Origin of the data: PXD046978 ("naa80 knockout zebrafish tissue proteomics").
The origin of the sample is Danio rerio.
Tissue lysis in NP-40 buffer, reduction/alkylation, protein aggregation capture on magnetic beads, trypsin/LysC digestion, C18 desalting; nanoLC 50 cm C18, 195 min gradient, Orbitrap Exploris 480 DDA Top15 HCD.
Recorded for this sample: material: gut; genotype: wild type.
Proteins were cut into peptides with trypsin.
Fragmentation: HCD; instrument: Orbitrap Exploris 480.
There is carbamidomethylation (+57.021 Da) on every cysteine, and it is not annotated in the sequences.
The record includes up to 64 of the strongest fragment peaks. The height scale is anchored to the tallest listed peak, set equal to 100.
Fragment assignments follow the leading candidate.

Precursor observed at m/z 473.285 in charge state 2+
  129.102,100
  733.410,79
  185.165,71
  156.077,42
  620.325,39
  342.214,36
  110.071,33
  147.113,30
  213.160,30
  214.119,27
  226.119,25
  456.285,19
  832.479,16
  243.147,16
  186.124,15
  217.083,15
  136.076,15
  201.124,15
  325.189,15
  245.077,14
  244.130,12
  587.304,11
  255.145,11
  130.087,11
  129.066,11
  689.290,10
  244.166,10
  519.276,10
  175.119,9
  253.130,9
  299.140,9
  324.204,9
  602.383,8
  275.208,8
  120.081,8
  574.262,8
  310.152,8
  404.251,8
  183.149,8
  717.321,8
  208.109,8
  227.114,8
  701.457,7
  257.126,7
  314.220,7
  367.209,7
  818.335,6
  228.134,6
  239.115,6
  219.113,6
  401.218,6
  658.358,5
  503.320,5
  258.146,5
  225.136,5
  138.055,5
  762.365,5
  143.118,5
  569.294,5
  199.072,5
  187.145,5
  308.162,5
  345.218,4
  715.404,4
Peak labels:
| m/z | ion |
|---|---|
| 147.113 | y1 +K |
| 404.251 | y3 +KE |
| 519.276 | y4 +D |
| 620.325 | y5 +T |
| 733.410 | y6 +I |
| 367.209 | y6²⁺ |
| 832.479 | y7 +V |
| 213.160 | b2 +LV |
| 129.102 | y1-H2O |
| 130.087 | y1-NH3 |
| 258.146 | y2-H2O |
| 715.404 | y6-H2O |
| 185.165 | a2 |
Likeliest peptide: LVITDKEK (0.99)
PTMs: none | Chemical formula: C42H76N10O14 | Monoisotopic mass: 944.5542 Da | Matched intensity: 42% | Backbone bonds with an ion: 6 of 7 | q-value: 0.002 | From protein: Large ribosomal subunit protein eL38 (rpl38, Q6DGL9) | Position in protein: 45-52 | Taxon: Danio rerio | Residues the ladder does not order: K6-E7